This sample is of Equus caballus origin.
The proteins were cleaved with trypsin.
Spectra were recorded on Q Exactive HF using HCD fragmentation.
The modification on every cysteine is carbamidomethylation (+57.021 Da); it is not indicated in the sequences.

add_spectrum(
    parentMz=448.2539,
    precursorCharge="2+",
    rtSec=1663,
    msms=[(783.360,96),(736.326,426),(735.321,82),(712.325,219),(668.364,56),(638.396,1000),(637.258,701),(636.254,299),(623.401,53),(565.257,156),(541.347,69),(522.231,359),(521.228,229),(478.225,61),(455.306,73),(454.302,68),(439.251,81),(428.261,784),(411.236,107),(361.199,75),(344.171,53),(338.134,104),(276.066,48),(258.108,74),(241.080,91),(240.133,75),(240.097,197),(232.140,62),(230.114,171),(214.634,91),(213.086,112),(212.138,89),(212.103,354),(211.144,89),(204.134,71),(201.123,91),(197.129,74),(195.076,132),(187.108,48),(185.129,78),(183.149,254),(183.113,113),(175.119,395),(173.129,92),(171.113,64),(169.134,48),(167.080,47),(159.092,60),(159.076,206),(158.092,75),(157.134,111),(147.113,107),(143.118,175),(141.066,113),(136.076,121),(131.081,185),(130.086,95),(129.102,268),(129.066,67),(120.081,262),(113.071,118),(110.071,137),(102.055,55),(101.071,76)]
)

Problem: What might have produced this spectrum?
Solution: QEPLPVGR (very strong)

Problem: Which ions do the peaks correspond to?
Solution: a1 (101.071) | immonium E (102.055) | y1-17 (158.092) | y1 (175.119) | y4^2+ (214.634) | a2 (230.114) | y2 (232.140) | b2-18 (240.097) | b2-17 (241.080) | b2 (258.108) | b3-17 (338.134) | y4-17 (411.236) | y4 (428.261) | p-18^2+ (439.251) | y5 (541.347) | y6 (638.396)

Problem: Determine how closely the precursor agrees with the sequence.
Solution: theoretical_mz=448.2534; error=+1.0 ppm.

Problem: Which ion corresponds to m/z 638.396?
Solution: m/z 638.396 is due to y6, that is, the last 6 residues (PLPVGR), charge 1+.

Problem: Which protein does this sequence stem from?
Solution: Alpha-mannosidase (MAN2B1, A0A3Q2L4I6), residues 665 to 672.

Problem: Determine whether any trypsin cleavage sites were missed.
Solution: There are none.